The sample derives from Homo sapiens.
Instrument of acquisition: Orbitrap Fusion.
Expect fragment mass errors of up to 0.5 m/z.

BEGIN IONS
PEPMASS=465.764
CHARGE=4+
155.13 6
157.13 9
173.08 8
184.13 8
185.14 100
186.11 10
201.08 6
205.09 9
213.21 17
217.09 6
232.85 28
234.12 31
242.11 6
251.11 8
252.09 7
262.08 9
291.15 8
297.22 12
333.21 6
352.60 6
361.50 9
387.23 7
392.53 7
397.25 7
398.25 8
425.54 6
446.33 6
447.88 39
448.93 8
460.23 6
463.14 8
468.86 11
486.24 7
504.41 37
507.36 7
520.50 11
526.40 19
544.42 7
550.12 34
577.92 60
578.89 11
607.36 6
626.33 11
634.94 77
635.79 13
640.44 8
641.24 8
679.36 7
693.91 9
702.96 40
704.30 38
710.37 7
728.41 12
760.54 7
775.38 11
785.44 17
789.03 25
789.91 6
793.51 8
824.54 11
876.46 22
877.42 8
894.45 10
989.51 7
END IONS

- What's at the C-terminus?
  Arginine, written R.

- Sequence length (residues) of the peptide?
  16 amino acid residues.

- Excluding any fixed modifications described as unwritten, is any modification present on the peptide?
  Reportable modification: yes; a heavy SILAC label on K6, a heavy SILAC label on R15 and a heavy SILAC label on R16.

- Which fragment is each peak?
  185.14 = y1 +R[Label:13C(6)15N(4)] | 232.85 = y3++ +LR[Label:13C(6)15N(4)] | 793.51 = y6 +AEE | 397.25 = y6++ | 894.45 = y7 +T | 447.88 = y7++ | 504.41 = y8++ +I | 577.92 = y9++ +F | 634.94 = y10++ +N | 702.96 = y11++ +K[Label:13C(6)15N(2)] | 760.54 = y12++ +D | 789.03 = y13++ +G | 824.54 = y14++ +A | 550.12 = y14+++ | 213.21 = b2 +VL | 333.21 = y2-H2O | 446.33 = y3-H2O | 775.38 = y6-H2O | 876.46 = y7-H2O | 693.91 = y11-H2O++

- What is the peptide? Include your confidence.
  VLAGDK[Label:13C(6)15N(2)]NFITAEELR[Label:13C(6)15N(4)]R[Label:13C(6)15N(4)]
How sure: firm

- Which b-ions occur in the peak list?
  b2.

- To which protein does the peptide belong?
  Alpha-actinin-4 (ACTN4, O43707), residues 854 to 869.

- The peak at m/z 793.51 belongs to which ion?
  The annotation at m/z 793.51 is y6, which stands for the last 6 residues (AEELRR), charge 1+.

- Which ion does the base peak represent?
  It is y1 at m/z 185.14: the last residue (R), charge 1+.